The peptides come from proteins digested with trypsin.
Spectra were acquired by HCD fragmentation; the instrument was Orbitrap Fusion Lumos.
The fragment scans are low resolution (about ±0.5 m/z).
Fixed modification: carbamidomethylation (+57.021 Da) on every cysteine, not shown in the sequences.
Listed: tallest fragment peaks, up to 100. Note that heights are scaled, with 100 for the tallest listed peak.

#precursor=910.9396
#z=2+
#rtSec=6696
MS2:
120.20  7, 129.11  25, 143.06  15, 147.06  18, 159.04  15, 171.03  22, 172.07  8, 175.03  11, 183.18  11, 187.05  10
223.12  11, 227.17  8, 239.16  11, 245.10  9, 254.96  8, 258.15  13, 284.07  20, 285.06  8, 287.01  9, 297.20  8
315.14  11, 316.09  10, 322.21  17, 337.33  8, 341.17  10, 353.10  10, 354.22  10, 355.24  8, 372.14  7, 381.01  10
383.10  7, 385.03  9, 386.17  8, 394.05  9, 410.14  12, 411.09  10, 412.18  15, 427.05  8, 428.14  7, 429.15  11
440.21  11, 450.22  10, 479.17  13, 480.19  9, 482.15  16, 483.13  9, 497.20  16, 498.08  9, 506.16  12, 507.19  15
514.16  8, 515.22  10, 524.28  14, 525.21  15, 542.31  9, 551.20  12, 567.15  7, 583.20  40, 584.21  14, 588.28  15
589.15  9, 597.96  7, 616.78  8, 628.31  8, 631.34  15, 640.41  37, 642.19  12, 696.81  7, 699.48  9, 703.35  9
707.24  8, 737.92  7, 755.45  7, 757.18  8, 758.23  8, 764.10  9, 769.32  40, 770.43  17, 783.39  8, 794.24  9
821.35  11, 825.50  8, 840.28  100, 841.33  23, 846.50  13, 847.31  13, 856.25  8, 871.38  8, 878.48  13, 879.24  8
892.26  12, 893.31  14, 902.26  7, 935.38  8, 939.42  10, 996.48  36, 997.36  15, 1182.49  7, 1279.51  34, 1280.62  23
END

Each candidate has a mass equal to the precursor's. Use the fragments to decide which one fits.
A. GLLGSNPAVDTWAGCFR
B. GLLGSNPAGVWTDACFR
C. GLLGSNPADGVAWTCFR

GLLGSNPADGVAWTCFR, candidate C. Matches among the b and y ions: 14 for A, 13 for B and 17 for C.

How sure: 99%
Marked peaks:
| m/z | ion |
|---|---|
| 175.03 | y(1) +R |
| 322.21 | y(2) +F |
| 482.15 | y(3) +C |
| 583.20 | y(4) +T |
| 769.32 | y(5) +W |
| 840.28 | y(6) +A |
| 939.42 | y(7) +V |
| 996.48 | y(8) +G |
| 1182.49 | y(10) +AD |
| 1279.51 | y(11) +P |
| 640.41 | y(11)++ |
| 171.03 | b(2) +GL |
| 284.07 | b(3) +L |
| 341.17 | b(4) +G |
| 542.31 | b(6) +SN |
| 410.14 | b(5)-H2O |
| 524.28 | b(6)-H2O |
| 525.21 | b(6)-NH3 |
| 143.06 | a(2) |
| 514.16 | a(6) |
| 120.20 | immonium F |
| 159.04 | immonium W |
| 584.21 | y(4) iso1 |
| 770.43 | y(5) iso1 |
| 841.33 | y(6) iso1 |
| 997.36 | y(8) iso1 |
| 1280.62 | y(11) iso1 |